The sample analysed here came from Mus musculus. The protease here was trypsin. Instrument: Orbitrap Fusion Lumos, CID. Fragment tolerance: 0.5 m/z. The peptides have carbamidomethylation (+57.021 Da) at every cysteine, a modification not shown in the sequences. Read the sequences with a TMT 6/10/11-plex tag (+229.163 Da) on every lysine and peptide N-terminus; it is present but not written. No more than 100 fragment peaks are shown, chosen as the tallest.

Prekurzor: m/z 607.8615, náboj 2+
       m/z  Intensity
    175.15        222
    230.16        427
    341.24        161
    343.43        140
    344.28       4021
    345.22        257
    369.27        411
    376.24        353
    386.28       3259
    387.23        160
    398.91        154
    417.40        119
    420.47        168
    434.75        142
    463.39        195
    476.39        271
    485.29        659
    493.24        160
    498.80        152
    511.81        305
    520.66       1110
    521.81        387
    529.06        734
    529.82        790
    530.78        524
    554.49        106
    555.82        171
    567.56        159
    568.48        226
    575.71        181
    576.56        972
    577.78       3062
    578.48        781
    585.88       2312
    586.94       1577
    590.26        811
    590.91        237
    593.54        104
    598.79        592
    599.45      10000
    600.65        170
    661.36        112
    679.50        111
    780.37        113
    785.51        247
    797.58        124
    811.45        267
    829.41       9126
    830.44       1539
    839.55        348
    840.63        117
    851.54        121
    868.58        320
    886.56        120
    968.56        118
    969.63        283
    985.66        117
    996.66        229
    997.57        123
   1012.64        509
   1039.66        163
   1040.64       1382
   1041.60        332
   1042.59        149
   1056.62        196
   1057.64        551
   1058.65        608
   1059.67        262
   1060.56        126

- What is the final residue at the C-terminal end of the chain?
  Arginine, R.

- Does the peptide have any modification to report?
  No, none to report.

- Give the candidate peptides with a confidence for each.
  RPAAATATAR
P(correct): 99%

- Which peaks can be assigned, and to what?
  y1: 175.15
b1: 386.28
b1 isotope: 387.23
b9(2+): 520.66
y6: 590.26
p-H2O(2+): 598.79
y9-H2O: 811.45
y9: 829.41
y9 isotope: 830.44
b7: 868.58
b8: 969.63
a9: 1012.64
b9: 1040.64
b9 isotope: 1041.60

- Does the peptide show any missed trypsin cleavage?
  Count: 0.

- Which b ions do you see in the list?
  b1, b7, b8 and b9.

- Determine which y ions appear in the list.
  y1, y6 and y9.

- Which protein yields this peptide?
  Microtubule-associated protein 4 (Map4, P27546), residues 726 to 735.